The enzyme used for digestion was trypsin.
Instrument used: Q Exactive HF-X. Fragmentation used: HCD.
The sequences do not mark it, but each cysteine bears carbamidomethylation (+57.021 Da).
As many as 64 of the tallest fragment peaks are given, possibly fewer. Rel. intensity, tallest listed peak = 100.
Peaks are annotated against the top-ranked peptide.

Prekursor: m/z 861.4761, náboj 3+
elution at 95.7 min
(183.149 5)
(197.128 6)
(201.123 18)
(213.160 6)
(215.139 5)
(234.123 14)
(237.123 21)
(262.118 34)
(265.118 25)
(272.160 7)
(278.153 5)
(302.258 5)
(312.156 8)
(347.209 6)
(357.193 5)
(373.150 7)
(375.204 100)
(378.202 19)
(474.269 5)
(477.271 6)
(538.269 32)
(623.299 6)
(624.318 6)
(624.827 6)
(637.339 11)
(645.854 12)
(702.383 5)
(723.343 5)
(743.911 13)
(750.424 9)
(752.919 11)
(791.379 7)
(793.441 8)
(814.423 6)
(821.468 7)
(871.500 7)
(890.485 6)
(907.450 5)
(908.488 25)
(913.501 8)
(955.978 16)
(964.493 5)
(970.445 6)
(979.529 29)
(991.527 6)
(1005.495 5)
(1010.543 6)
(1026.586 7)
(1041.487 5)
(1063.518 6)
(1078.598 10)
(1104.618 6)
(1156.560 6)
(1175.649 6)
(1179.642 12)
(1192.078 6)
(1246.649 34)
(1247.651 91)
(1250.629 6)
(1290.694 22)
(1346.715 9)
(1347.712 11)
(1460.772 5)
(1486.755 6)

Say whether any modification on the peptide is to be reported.
No modifications to list.

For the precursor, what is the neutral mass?
With 1.00728 as the proton mass, (m/z − 1.00728) × 3 = 2581.406 Da.

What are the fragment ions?
ion	m/z
y2+	278.153
y3+	375.204
y4+	538.269
y5+	637.339
y6+	750.424
y7+	821.468
y8+	908.488
y9+	979.529
y10+	1078.598
y11+	1179.642
b2+	265.118
b3+	378.202
b4+	477.271
b8+	890.485
b10+	1104.618
b12+	1290.694
b12++	645.854
b13++	702.383
b14++	752.919
y3-H2O+	357.193
y14-H2O+	1460.772
b14-H2O++	743.911
b15-H2O++	793.441
a2+	237.123
internal IT-H2O	197.128
internal TV	201.123
internal LV	213.160
internal IT	215.139
internal TVA	272.160

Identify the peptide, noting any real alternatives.
TYLVGDKITLADITVASALVYPMK
Estimated probability: 0.99

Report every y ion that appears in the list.
y2, y3, y4, y5, y6, y7, y8, y9, y10 and y11.

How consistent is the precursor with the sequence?
Error in ppm: -0.5 (calculated m/z 861.4765).

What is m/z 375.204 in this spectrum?
m/z 375.204 is y3+: the last 3 residues (PMK), charge 1+.

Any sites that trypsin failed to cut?
The sequence shows 1: after K7.